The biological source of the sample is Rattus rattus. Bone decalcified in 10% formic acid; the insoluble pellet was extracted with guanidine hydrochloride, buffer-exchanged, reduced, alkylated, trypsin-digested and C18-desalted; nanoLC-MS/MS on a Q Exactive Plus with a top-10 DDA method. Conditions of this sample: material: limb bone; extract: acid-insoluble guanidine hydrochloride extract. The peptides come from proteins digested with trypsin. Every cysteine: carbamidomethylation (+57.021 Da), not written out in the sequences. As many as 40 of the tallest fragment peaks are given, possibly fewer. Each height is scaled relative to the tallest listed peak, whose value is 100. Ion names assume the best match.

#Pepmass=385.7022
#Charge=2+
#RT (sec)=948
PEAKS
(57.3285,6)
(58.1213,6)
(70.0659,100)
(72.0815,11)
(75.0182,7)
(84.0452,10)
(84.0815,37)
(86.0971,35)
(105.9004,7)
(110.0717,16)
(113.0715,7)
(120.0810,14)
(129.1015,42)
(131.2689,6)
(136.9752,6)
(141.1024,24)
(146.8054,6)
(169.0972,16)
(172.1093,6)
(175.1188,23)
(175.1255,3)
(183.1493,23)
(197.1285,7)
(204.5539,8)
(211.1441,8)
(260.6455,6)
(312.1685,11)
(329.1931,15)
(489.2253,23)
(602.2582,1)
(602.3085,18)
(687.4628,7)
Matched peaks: Imm-P = 70.0659 | Imm-L/I = 86.0971 | a2 = 141.1024 | internal PL-CO = 183.1493 | y1 = 175.1188 | y4 = 489.2253 | y5 = 602.3085 | b2 = 169.0972 | y3 = 329.1931 | y3-NH3 = 312.1685 | internal PL = 211.1441
Interpretation: APLCPGR
Probability: 0.95
Competing matches: nothing close
Modified residues: only the fixed ones; Chemical formula: C32H55N11O9S; Theoretical neutral mass: 769.3905 Da; Error: -0.8 ppm; Matched intensity: 58%; Cleavages seen: 4 of 6; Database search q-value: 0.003; From protein: Alpha-2-HS-glycoprotein (Ahsg, P24090); Protein positions: 340-346; Measured neutral mass: 769.390 Da; Order not fixed by the main ion series: A1-P2, P5-G6